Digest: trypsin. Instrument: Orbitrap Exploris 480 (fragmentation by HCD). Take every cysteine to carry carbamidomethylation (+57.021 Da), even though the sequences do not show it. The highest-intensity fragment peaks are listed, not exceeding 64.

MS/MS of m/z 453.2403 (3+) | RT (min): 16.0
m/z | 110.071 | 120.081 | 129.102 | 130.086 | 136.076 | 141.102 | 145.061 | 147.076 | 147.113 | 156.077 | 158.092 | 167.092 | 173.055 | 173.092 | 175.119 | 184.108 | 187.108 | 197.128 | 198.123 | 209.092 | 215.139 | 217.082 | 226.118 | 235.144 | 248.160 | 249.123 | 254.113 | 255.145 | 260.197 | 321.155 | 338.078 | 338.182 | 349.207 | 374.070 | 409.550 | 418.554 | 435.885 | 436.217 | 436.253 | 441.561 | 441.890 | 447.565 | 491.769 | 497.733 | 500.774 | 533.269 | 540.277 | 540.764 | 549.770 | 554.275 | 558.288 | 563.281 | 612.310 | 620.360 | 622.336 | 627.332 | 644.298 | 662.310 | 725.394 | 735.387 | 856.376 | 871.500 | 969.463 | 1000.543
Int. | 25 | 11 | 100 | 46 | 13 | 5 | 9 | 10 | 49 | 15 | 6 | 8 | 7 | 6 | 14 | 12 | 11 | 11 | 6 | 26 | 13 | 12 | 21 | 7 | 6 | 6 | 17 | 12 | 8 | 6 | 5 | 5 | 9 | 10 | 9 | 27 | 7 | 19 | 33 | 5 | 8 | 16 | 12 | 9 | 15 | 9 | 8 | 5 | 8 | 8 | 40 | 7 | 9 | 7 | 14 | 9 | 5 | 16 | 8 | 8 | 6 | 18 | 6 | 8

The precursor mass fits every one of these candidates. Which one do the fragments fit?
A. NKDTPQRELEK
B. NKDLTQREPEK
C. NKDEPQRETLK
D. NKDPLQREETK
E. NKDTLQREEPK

C, namely NKDEPQRETLK.

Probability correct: 99%
Assigned peaks: y1-H2O 129.102; y1-NH3 130.086; y1 147.113; b2-NH3 226.118; y2 260.197; y7²⁺ 436.253; precursor-NH3³⁺ 447.565; y8-H2O²⁺ 491.769; y8²⁺ 500.774; y9²⁺ 558.288; internal-PQRET 612.310; y10²⁺ 622.336; internal-PQRETL 725.394; y7 871.500; y8 1000.543